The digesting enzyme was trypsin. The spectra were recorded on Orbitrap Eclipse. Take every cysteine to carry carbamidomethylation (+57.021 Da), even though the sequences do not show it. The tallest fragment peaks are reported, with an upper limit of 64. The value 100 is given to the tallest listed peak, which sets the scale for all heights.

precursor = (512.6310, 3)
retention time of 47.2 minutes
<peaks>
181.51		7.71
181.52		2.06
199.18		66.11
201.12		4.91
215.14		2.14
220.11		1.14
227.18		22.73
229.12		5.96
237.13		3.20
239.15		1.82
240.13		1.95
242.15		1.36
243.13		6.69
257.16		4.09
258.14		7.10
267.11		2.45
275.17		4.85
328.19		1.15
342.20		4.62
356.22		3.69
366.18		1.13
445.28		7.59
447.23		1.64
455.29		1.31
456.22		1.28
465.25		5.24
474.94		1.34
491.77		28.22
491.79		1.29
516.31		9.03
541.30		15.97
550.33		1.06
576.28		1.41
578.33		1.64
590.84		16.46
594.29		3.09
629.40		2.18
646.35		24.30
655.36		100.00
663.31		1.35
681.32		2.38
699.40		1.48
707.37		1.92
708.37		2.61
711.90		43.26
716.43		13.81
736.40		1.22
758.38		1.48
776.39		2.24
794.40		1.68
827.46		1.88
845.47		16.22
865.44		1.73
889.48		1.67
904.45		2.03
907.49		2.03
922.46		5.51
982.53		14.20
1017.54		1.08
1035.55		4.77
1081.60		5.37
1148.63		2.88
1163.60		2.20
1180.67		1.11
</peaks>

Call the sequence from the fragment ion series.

Taking the precursor at m/z 512.6310 with its charge of 3+, we get a neutral mass of 1534.871 Da.

y ions in order from the C-terminus, measured from water plus a proton (19.018):
y2 275.17: +256.15 = perhaps K + Q (order unknown)
y4 445.28: +170.11 = perhaps A + V, or G + L/I (order unknown)
y5 516.31: +71.03 = A
y6 629.40: +113.09 = L/I
y7 716.43: +87.03 = S
y8 845.47: +129.04 = E
y9 982.53: +137.06 = H
y10 1081.60: +99.07 = V
y11 1180.67: +99.07 = V
Subtracting the last y ion from MH+: 355.21 = a gap, left open

The b ions, taken from the N-terminus, build up from a proton (1.007):
b2 227.18: +226.17 = maybe L/I + L/I
b3 356.22: +129.04 = E
b4 455.29: +99.07 = V
b 907.49: +452.20 = a gap, left open
b 1148.63: +241.14 = perhaps L/I + Q (order unknown)
From the last b ion to the whole peptide (MH+, less water): 369.24 = a gap, left open

b 1148.63 plus y 445.28 differs from the neutral mass plus two protons by 57.02 = G
b 1148.63 plus y 275.17 differs from the neutral mass plus two protons by 113.09 = L/I

Together the steps give [gap 226.17]EVVHESLAGL[gap 256.15], with each open stretch written as its mass. L is written for L/I.

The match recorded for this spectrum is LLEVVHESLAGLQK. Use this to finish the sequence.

226.17 Da is LL, whose residues add up to 226.168.
256.15 Da is QK, whose residues add up to 256.154.
Its calculated mass is 1534.872 Da, and the precursor gives 1534.871.

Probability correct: 0.99
What each peak is: 275.17 [y2], 445.28 [y4], 516.31 [y5], 629.40 [y6], 716.43 [y7], 845.47 [y8], 982.53 [y9], 491.77 [y9 2+], 1081.60 [y10], 541.30 [y10 2+], 1180.67 [y11], 590.84 [y11 2+], 655.36 [y12 2+], 711.90 [y13 2+], 474.94 [y13 3+], 227.18 [b2], 356.22 [b3], 455.29 [b4], 907.49 [b8], 1148.63 [b11], 257.16 [y2-H2O], 258.14 [y2-NH3], 699.40 [y7-NH3], 827.46 [y8-H2O], 646.35 [y12-H2O 2+], 889.48 [b8-H2O], 199.18 [a2], 201.12 [internal-SL], 215.14 [internal-LE-CO], 229.12 [internal-EV], 237.13 [internal-VH], 242.15 [internal-LQ], 243.13 [internal-LE], 267.11 [internal-HE], 328.19 [internal-EVV], 342.20 [internal-LEV], 366.18 [internal-VHE], 465.25 [internal-EVVH]